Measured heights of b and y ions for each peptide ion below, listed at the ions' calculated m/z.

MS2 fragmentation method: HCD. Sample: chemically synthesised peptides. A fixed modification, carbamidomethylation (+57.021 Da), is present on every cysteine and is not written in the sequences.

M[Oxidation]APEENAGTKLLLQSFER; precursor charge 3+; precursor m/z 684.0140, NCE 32
175.119; 90 (y1+)
219.080; 240 (b2+)
226.119; 20 (y3++)
304.162; 10 (y2+)
451.230; 30 (y3+)
538.262; 110 (y4+)
567.338; 70 (y9++)
646.372; 40 (y11++)
666.321; 200 (y5+)
681.891; 40 (y12++)
738.912; 90 (y13++)
779.405; 230 (y6+)
800.406; 10 (b15++)
803.433; 210 (y14++)
867.955; 130 (y15++)
892.489; 220 (y7+)
916.481; 999 (y16++)
952.000; 80 (y17++)
1005.573; 180 (y8+)
1133.668; 50 (y9+)
1234.715; 30 (y10+)
1291.737; 110 (y11+)
1362.774; 30 (y12+)

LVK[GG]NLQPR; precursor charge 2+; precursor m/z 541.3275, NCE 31
175.119; 100 (y1+)
213.160; 140 (b2+)
272.172; 509 (y2+)
400.230; 190 (y3+)
435.251; 340 (y6++)
455.298; 150 (b3+)
484.785; 230 (y7++)
513.314; 180 (y4+)
627.357; 629 (y5+)
682.425; 40 (b5+)
810.483; 70 (b6+)
869.495; 999 (y6+)
968.564; 110 (y7+)

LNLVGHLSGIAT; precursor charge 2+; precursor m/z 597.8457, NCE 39
120.066; 879 (y1+)
191.103; 340 (y2+)
228.134; 999 (b2+)
341.218; 480 (b3+)
538.317; 30 (b11++)
634.367; 280 (b6+)
747.451; 130 (b7+)
834.483; 60 (b8+)
891.505; 310 (b9+)
1004.589; 60 (b10+)
1075.626; 20 (b11+)

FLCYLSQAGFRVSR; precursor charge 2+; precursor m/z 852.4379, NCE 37
175.119; 572 (y1+)
261.160; 479 (b2+)
262.151; 146 (y2+)
361.219; 187 (y3+)
421.190; 999 (b3+)
504.273; 52 (y9++)
517.320; 42 (y4+)
560.815; 114 (y10++)
584.254; 125 (b4+)
642.346; 229 (y11++)
697.338; 42 (b5+)
721.410; 52 (y6+)
722.362; 520 (y12++)
778.904; 260 (y13++)
792.448; 83 (y7+)
920.506; 52 (y8+)
1007.538; 281 (y9+)
1120.622; 156 (y10+)
1283.686; 94 (y11+)
1343.656; 42 (b11+)
1443.716; 42 (y12+)

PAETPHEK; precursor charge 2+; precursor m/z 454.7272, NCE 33
147.113; 300 (y1+)
169.097; 509 (b2+)
276.155; 120 (y2+)
298.140; 150 (b3+)
317.153; 120 (b6++)
399.187; 130 (b4+)
413.214; 220 (y3+)
496.240; 90 (b5+)
510.267; 849 (y4+)
611.315; 250 (y5+)
740.357; 410 (y6+)
811.394; 999 (y7+)

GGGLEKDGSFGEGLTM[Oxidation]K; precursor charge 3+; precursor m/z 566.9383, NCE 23
115.050; 40 (b2+)
147.113; 50 (y1+)
172.072; 40 (b3+)
283.154; 30 (y5++)
285.156; 120 (b4+)
294.148; 60 (y2+)
347.676; 60 (y6++)
376.186; 290 (y7++)
395.196; 300 (y3+)
401.190; 60 (b9++)
414.198; 90 (b5+)
449.721; 380 (y8++)
474.725; 70 (b10++)
493.237; 20 (y9++)
503.235; 100 (b11++)
508.280; 130 (y4+)
542.293; 10 (b6+)
565.301; 999 (y5+)
567.757; 240 (b12++)
596.267; 110 (b13++)
643.308; 140 (y12++)
652.810; 30 (b14++)
657.320; 30 (b7+)
694.344; 310 (y6+)
703.333; 30 (b15++)
707.830; 549 (y13++)
714.342; 60 (b8+)
751.365; 859 (y7+)
764.372; 100 (y14++)
792.882; 180 (y15++)
801.374; 509 (b9+)
898.434; 100 (y8+)
948.442; 260 (b10+)
1005.464; 150 (b11+)
1134.506; 10 (b12+)
1191.528; 30 (b13+)

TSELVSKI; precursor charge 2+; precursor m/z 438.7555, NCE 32
132.102; 180 (y1+)
189.087; 729 (b2+)
223.652; 40 (y4++)
260.197; 549 (y2+)
318.130; 310 (b3+)
347.229; 999 (y3+)
431.214; 140 (b4+)
446.297; 679 (y4+)
530.282; 30 (b5+)
559.381; 569 (y5+)
688.424; 440 (y6+)
775.456; 290 (y7+)

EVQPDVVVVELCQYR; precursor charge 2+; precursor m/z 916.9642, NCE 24
175.119; 50 (y1+)
229.118; 90 (b2+)
338.182; 40 (y2+)
357.177; 390 (b3+)
466.241; 60 (y3+)
569.257; 20 (b5+)
626.271; 170 (y4+)
668.325; 130 (b6+)
738.879; 370 (y12++)
767.393; 130 (b7+)
802.909; 130 (y13++)
866.462; 90 (b8+)
868.398; 380 (y6+)
965.530; 40 (b9+)
967.467; 420 (y7+)
1066.535; 579 (y8+)
1094.573; 20 (b10+)
1165.603; 480 (y9+)
1207.657; 10 (b11+)
1264.672; 60 (y10+)
1379.699; 40 (y11+)
1476.752; 999 (y12+)
1604.810; 20 (y13+)

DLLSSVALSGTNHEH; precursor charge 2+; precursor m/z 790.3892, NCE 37
156.077; 250 (y1+)
229.118; 999 (b2+)
285.119; 100 (y2+)
342.202; 390 (b3+)
391.165; 20 (y7++)
422.178; 250 (y3+)
429.234; 100 (b4+)
483.225; 20 (y9++)
516.266; 20 (b5+)
536.221; 110 (y4+)
615.335; 20 (b6+)
637.269; 60 (y5+)
686.372; 30 (b7+)
694.290; 240 (y6+)
781.322; 370 (y7+)
894.406; 230 (y8+)
965.444; 370 (y9+)
1064.512; 90 (y10+)
1151.544; 90 (y11+)
1238.576; 110 (y12+)
1351.660; 20 (y13+)